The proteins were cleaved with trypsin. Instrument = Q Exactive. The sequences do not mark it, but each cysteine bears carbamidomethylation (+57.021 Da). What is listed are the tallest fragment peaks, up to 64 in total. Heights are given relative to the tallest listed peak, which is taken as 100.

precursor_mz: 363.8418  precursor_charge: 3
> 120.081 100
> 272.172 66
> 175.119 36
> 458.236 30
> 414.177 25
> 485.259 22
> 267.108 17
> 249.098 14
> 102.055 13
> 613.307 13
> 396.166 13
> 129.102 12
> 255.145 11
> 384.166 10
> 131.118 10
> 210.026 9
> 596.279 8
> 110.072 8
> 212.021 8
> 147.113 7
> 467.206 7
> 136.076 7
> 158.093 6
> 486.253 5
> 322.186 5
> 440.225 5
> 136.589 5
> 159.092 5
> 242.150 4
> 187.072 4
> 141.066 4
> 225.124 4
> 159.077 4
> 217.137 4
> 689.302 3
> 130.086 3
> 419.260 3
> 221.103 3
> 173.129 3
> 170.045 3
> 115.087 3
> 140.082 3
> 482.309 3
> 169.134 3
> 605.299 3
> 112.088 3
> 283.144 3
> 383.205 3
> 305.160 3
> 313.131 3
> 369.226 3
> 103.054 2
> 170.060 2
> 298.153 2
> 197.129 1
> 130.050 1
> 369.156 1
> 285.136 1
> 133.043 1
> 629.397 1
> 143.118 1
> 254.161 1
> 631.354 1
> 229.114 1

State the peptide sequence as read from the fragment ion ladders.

Precursor m/z 363.8418 at 3+ works out to 1088.504 Da neutral mass.

Reading from the C-terminal end, the y series starts at water plus a proton (19.018):
y1 175.119: +156.101 = R
y2 272.172: +97.053 = P
y? 458.236: +186.064 = possibly W, or A + D, or E + G (order not shown)
y? 605.299: +147.063 = F
Taking the last y ion from MH+ leaves 484.21 = an open gap

Start at 1.007 (a proton) and follow the b series from the N-terminus:
b2 267.108: +266.101 = possibly E + H (order not shown)
b3 414.177: +147.069 = F
b? 689.302: +275.125 = possibly F + Q, or K + M(+15.99) (order not shown)
MH+ - H2O - last b ion: 382.20 = an open gap

Given the precursor mass, the b ion at 414.177 and the y ion at 605.299 break bonds that are 71.04 apart: A
Given the precursor mass, the b ion at 689.302 and the y ion at 458.236 break bonds that are 57.02 apart: G
Given the precursor mass, the b ion at 689.302 and the y ion at 272.172 break bonds that are 129.04 apart: E

Reading, N- to C-terminus: <266.101>FAFGEPR (unresolved stretches are given as masses).

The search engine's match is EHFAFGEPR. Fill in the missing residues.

- EH: calculated 266.102, observed 266.101
Calculated mass 1088.504 Da; observed 1088.504 Da.

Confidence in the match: 99%
Peak identities:
* 102.055 = a1
* 110.072 = immonium H
* 112.088 = immonium R-NH3
* 120.081 = immonium F
* 136.589 = y2++
* 158.093 = y1-NH3
* 159.077 = int GE-CO
* 175.119 = y1
* 187.072 = int GE
* 249.098 = b2-H2O
* 254.161 = y2-H2O
* 255.145 = y2-NH3
* 267.108 = b2
* 272.172 = y2
* 285.136 = int HF
* 383.205 = y3-H2O
* 396.166 = b3-H2O
* 414.177 = b3
* 440.225 = y4-H2O
* 458.236 = y4
* 467.206 = b4-H2O
* 605.299 = y5
* 689.302 = b6